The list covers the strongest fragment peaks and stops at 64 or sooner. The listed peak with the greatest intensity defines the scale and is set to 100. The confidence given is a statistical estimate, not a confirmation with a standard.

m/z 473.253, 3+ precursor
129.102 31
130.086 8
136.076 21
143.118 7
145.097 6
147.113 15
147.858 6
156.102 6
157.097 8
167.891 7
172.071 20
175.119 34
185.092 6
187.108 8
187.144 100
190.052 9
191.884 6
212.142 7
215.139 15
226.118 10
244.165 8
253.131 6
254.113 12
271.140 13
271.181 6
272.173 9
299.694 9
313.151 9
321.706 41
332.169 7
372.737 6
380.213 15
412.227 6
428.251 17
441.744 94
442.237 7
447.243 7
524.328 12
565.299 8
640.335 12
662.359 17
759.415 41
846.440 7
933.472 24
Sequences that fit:
  TLNGVSSPPHPSPK, secure, 99%
Backbone bonds with an ion: 9 of 13
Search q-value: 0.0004
Source protein: Protein phosphatase 1 regulatory subunit 12C (PPP1R12C, Q9BZL4)
Species: Homo sapiens
Annotation:
129.102 31 y1-H2O
130.086 8 y1-NH3
136.076 21 ?
143.118 7 ?
145.097 6 ?
147.113 15 y1
147.858 6 ?
156.102 6 ?
157.097 8 y3-H2O(2+)
167.891 7 ?
172.071 20 ?
175.119 34 ?
185.092 6 ?
187.108 8 ?
187.144 100 a2
190.052 9 ?
191.884 6 ?
212.142 7 ?
215.139 15 b2
226.118 10 ?
244.165 8 y2
253.131 6 ?
254.113 12 ?
271.140 13 NGV internal
271.181 6 ?
272.173 9 ?
299.694 9 ?
313.151 9 ?
321.706 41 ?
332.169 7 PPH internal
372.737 6 ?
380.213 15 y7(2+)
412.227 6 ?
428.251 17 y4
441.744 94 ?
442.237 7 ?
447.243 7 ?
524.328 12 ?
565.299 8 y5
640.335 12 ?
662.359 17 y6
759.415 41 y7
846.440 7 y8
933.472 24 y9

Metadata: Sample origin: Homo sapiens. The sample: strain: OSU-CLL; material: cells; treatment: alkyne-tagged analog 19; time: 2 h; extract: click-chemistry biotin azide streptavidin pull-down, tryptic digest. The proteins had been digested by trypsin. Peptides were fragmented with HCD and the spectra were recorded on Orbitrap Fusion Lumos.